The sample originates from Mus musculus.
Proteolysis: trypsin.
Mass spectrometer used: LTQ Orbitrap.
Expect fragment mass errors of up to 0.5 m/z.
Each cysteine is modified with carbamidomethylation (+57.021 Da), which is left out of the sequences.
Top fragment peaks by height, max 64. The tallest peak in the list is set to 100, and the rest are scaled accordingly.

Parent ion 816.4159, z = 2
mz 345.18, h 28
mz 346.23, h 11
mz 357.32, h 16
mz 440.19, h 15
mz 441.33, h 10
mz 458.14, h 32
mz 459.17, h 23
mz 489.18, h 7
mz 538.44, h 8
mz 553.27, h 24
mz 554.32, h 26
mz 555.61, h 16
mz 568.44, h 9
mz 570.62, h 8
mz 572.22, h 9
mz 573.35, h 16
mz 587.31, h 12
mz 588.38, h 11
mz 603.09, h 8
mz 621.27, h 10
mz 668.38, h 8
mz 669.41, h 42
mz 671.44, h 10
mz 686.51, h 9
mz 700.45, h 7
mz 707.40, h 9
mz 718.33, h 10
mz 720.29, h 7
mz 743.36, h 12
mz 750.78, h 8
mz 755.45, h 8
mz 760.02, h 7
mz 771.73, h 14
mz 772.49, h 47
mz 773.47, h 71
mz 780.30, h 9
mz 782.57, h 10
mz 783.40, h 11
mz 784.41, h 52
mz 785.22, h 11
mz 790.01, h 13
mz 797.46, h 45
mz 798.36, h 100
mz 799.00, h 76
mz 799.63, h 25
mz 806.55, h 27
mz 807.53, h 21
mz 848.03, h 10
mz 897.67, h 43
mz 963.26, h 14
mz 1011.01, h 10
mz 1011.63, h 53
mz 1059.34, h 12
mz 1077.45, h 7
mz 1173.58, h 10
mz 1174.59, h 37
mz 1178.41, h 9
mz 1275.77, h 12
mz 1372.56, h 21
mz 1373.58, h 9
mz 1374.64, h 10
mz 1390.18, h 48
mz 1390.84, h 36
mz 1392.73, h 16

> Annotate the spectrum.
568.44 → y5+
669.41 → y6+ +T
784.41 → y7+ +D
897.67 → y8+ +L
1011.63 → y9+ +N
1174.59 → y10+ +Y
1275.77 → y11+ +T
1390.84 → y12+ +D
760.02 → y13++ +Q
357.32 → b3+ +LQD
458.14 → b4+ +T
621.27 → b5+ +Y
1178.41 → b10+
1392.73 → b12+ +TI
440.19 → b4-H2O+
718.33 → b6-NH3+
1374.64 → b12-H2O+
707.40 → a6+
785.22 → y7+ iso1

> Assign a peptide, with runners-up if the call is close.
LQDTYNLDTNTISK(+6.02)
Chance of being right: 99%
Alternative assignments: -

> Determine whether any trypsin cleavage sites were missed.
Missed cleavages: none.

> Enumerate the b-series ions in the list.
b3, b4, b5, b10 and b12.

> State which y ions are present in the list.
y5, y6, y7, y8, y9, y10, y11, y12 and y13.

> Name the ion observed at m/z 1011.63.
The peak at m/z 1011.63 is assigned to y9+, which represents the last 9 residues (NLDTNTISK), charge 1+.